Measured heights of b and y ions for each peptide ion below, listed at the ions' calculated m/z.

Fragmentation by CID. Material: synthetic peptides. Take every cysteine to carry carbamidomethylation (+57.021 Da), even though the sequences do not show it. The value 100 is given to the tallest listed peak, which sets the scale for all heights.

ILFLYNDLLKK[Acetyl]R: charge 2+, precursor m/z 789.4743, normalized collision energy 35
<pre>
227.175|3 <b2>,
345.224|13 <y2>,
374.244|18 <b3>,
464.782|2 <y7²⁺>,
473.319|20 <y3>,
487.328|3 <b4>,
546.314|15 <y8²⁺>,
586.404|18 <y4>,
602.856|28 <y9²⁺>,
650.391|3 <b5>,
676.390|100 <y10²⁺>,
699.488|27 <y5>,
702.419|1 <b11²⁺>,
732.932|25 <y11²⁺>,
764.434|2 <b6>,
814.515|18 <y6>,
879.461|8 <b7>,
928.557|48 <y7>,
992.545|4 <b8>,
1091.621|69 <y8>,
1105.629|3 <b9>,
1204.705|21 <y9>,
1351.773|17 <y10>,
1403.830|8 <b11>
</pre>

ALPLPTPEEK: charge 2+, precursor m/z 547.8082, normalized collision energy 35
<pre>
282.181|1 <b3>,
395.265|3 <b4>,
455.748|100 <y8²⁺>,
700.351|14 <y6>,
910.488|7 <y8>
</pre>

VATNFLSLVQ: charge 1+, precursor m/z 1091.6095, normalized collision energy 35
<pre>
446.261|1 <y4>,
533.272|2 <b5>,
559.345|3 <y5>,
646.356|8 <b6>,
706.413|3 <y6>,
733.388|6 <b7>,
820.456|1 <y7>,
846.472|54 <b8>,
921.504|2 <y8>,
945.540|100 <b9>
</pre>

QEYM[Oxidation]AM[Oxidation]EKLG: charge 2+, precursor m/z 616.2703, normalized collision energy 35
<pre>
189.123|7 <y2>,
258.108|9 <b2>,
297.152|2 <y5²⁺>,
317.218|23 <y3>,
332.670|2 <y6²⁺>,
406.188|9 <y7²⁺>,
421.172|9 <b3>,
446.261|26 <y4>,
487.720|30 <y8²⁺>,
522.212|28 <b8²⁺>,
552.241|35 <y9²⁺>,
568.207|33 <b4>,
578.754|100 <b9²⁺>,
593.296|42 <y5>,
664.333|30 <y6>,
786.280|7 <b6>,
811.369|19 <y7>,
915.322|19 <b7>,
974.432|33 <y8>,
1043.417|9 <b8>,
1103.475|7 <y9>
</pre>

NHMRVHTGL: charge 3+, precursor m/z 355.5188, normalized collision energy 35
<pre>
132.102|11 <y1>,
189.123|8 <y2>,
252.109|12 <b2>,
270.129|4 <b4²⁺>,
290.171|15 <y3>,
319.663|3 <b5²⁺>,
341.703|8 <y6²⁺>,
388.193|44 <b6²⁺>,
407.224|27 <y7²⁺>,
438.716|15 <b7²⁺>,
467.227|100 <b8²⁺>,
475.753|40 <y8²⁺>
</pre>

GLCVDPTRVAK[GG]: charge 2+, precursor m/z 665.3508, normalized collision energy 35
<pre>
261.156|29 <y1>,
331.143|29 <b3>,
332.193|15 <y2>,
393.235|1 <y6²⁺>,
430.212|8 <b4>,
431.261|10 <y3>,
500.283|2 <y8²⁺>,
535.277|2 <b10²⁺>,
545.239|23 <b5>,
580.298|42 <y9²⁺>,
587.362|6 <y4>,
636.840|9 <y10²⁺>,
642.292|2 <b6>,
688.410|3 <y5>,
743.339|3 <b7>,
785.463|100 <y6>,
899.440|17 <b8>,
900.490|67 <y7>,
998.509|22 <b9>,
999.558|32 <y8>,
1069.546|46 <b10>,
1159.589|2 <y9>
</pre>

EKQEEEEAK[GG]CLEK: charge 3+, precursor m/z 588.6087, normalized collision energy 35
<pre>
195.123|3 <y3²⁺>,
258.145|21 <b2>,
275.139|1 <y4²⁺>,
276.155|26 <y2>,
322.648|4 <b5²⁺>,
386.203|6 <b3>,
387.169|6 <b6²⁺>,
389.239|16 <y3>,
396.208|39 <y5²⁺>,
431.726|86 <y6²⁺>,
451.691|4 <b7²⁺>,
487.209|56 <b8²⁺>,
496.247|30 <y7²⁺>,
515.246|9 <b4>,
549.270|100 <y4>,
560.769|41 <y8²⁺>,
608.278|28 <b9²⁺>,
625.290|22 <y9²⁺>,
644.289|7 <b5>,
688.293|8 <b10²⁺>,
689.811|25 <y10²⁺>,
744.835|85 <b11²⁺>,
753.841|32 <y11²⁺>,
773.331|16 <b6>,
791.408|93 <y5>,
809.357|70 <b12²⁺>,
817.888|9 <y12²⁺>,
862.445|49 <y6>,
902.374|11 <b7>,
973.411|13 <b8>,
991.488|13 <y7>,
1120.530|2 <y8>,
1249.573|1 <y9>
</pre>

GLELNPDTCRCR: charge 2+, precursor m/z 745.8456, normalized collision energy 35
<pre>
300.155|10 <b3>,
335.150|6 <y2>,
413.239|6 <b4>,
434.182|2 <y6²⁺>,
482.708|23 <y7²⁺>,
491.251|2 <y3>,
527.282|15 <b5>,
539.729|8 <y8²⁺>,
578.774|3 <b10²⁺>,
596.271|100 <y9²⁺>,
624.335|2 <b6>,
651.281|4 <y4>,
658.790|2 <b11²⁺>,
660.793|7 <y10²⁺>,
717.335|5 <y11²⁺>,
739.362|2 <b7>,
752.329|31 <y5>,
867.356|2 <y6>,
964.409|9 <y7>,
1078.452|2 <y8>,
1156.542|5 <b10>,
1316.572|6 <b11>
</pre>

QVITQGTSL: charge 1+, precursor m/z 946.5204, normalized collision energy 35
<pre>
320.182|1 <y3>,
341.218|10 <b3>,
377.203|3 <y4>,
442.266|7 <b4>,
505.262|43 <y5>,
570.325|48 <b5>,
606.309|100 <y6>,
627.346|17 <b6>,
719.393|47 <y7>,
728.394|46 <b7>,
815.426|57 <b8>,
818.462|2 <y8>
</pre>